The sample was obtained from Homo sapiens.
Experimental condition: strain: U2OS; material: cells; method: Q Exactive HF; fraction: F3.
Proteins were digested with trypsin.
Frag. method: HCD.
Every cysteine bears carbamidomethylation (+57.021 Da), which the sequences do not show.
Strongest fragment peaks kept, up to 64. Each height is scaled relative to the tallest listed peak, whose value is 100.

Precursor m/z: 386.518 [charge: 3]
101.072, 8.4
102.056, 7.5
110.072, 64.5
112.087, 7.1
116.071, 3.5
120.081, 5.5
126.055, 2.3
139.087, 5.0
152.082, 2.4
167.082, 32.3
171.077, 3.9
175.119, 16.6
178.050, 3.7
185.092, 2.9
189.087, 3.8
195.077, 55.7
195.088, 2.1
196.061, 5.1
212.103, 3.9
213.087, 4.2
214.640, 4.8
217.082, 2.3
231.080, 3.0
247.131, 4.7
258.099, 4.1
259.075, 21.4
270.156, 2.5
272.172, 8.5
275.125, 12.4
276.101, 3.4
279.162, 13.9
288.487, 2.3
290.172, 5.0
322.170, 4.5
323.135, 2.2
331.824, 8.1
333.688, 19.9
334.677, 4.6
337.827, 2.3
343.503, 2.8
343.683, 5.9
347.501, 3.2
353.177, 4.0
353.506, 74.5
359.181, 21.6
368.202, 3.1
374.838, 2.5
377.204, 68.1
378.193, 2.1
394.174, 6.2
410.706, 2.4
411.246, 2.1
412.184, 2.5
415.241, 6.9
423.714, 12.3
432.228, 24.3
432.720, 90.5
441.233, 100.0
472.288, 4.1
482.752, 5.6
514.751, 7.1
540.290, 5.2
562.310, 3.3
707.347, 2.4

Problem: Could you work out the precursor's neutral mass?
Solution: M = (m/z − 1.00728) × 3 = 1156.532 Da.

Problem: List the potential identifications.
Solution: EM[Oxidation]QSSFTRR, confident, 99%

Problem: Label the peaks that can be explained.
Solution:
immonium Q: 101.072
a1: 102.056
immonium R-NH3: 112.087
immonium F: 120.081
y1: 175.119
b2-CH4SO: 213.087
b2-H2O: 259.075
internal M[Oxidation]Q: 276.101
y4^2+: 290.172
y5^2+: 333.688
y8^3+: 343.503
y6-H2O^2+: 368.202
y6^2+: 377.204
y3-NH3: 415.241
y7-H2O^2+: 432.228
y7-NH3^2+: 432.720
y7^2+: 441.233
y8-CH4SO^2+: 482.752
y8^2+: 514.751
y4-NH3: 562.310